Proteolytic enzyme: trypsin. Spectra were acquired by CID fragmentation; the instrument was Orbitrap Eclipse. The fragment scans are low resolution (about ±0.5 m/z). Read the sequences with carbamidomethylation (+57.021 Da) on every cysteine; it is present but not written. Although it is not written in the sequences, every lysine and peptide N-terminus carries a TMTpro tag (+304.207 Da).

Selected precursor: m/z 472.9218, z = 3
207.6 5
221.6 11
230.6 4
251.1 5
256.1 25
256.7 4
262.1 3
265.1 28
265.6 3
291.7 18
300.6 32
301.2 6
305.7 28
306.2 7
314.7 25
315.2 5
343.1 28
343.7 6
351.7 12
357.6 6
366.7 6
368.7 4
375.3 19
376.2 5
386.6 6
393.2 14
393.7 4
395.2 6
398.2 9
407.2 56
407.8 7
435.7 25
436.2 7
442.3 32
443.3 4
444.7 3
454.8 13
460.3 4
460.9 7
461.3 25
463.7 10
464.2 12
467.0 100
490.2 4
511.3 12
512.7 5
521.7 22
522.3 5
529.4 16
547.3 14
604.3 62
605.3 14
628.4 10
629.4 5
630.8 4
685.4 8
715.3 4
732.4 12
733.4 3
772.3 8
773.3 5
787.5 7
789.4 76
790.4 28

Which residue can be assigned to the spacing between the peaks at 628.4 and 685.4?
Observed difference: 57.0. Matching residue: glycine (G). Residue mass: 57.0.

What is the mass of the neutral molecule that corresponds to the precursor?
Using (m/z − 1.00728) × 3, the mass is 1415.744 Da.

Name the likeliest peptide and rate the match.
HSVGQGGDLSR 0.99

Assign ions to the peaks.
467.0 precursor-H2O+++ | 789.4 y8+ | 604.3 y6+ | 407.2 b5++ | 442.3 b1+ | 343.1 b4++ | 790.4 y8+ iso1 | 265.1 b2++ or y5-H2O++ | 314.7 b3++ | 435.7 b6++ or y9-H2O++ | 521.7 b8++ | 375.3 y3+ | 529.4 b2+ | 605.3 y6+ iso1 | 547.3 y5+ | 732.4 y7+ | 511.3 b2-H2O+ | 464.2 b7++ | 221.6 b1++ | 628.4 b3+ | 398.2 b5-H2O++ | 772.3 y8-NH3+ | 685.4 b4+ | 395.2 y8++ | 366.7 y7++ | 376.2 y3+ iso1 | 629.4 b3+ iso1 | 773.3 y8-NH3+ iso1 | 443.3 b1+ iso1 | 490.2 y4+ | 733.4 y7+ iso1 | 262.1 y2+ | 444.7 y9++

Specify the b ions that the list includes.
b1, b2, b3, b4, b5, b7 and b8.

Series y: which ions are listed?
y2, y3, y4, y5, y6, y7, y8 and y9.